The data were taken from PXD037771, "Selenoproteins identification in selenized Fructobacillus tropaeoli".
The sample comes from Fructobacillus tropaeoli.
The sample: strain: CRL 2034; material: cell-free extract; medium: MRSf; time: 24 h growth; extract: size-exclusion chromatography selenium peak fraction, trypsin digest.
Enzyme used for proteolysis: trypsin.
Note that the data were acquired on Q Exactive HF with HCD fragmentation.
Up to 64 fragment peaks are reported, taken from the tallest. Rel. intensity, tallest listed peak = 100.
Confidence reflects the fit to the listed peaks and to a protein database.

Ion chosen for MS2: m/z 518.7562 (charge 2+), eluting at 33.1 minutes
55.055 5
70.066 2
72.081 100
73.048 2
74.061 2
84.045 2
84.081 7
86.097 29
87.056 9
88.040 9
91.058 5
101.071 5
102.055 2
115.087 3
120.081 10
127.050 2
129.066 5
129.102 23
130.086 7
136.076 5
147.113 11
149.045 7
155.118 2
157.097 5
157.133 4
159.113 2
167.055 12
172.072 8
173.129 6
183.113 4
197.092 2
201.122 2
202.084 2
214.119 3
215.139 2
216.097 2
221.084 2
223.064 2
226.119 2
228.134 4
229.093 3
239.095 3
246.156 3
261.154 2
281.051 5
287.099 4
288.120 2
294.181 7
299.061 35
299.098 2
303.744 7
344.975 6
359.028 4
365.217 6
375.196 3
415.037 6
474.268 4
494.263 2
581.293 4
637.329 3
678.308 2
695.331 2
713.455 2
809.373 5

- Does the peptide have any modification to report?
  No modification to report.

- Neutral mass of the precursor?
  The neutral mass is 1035.498 Da, from (m/z − 1.00728) × 2.

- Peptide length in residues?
  Residues: 10.

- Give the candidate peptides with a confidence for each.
  AGVNNSEAFK
Estimated probability: 99%
Could also be: none

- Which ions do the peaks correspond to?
  72.081 [imm V], 129.102 [y1-H2O], 147.113 [y1], 120.081 [imm F], 87.056 [imm N], 294.181 [y2], 130.086 [y1-NH3], 84.081 [imm K-NH3], 365.217 [y3], 129.066 [b2], 809.373 [y7], 101.071 [a2], 228.134 [b3], 581.293 [y5], 695.331 [y6], 288.120 [internal-SEA], 494.263 [y4], 84.045 [imm E-H2O], 678.308 [y6-NH3], 102.055 [imm E]

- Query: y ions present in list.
  y1, y2, y3, y4, y5, y6 and y7.

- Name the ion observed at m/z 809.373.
  The peak at m/z 809.373 belongs to y7, i.e. the last 7 residues (NNSEAFK), charge 1+.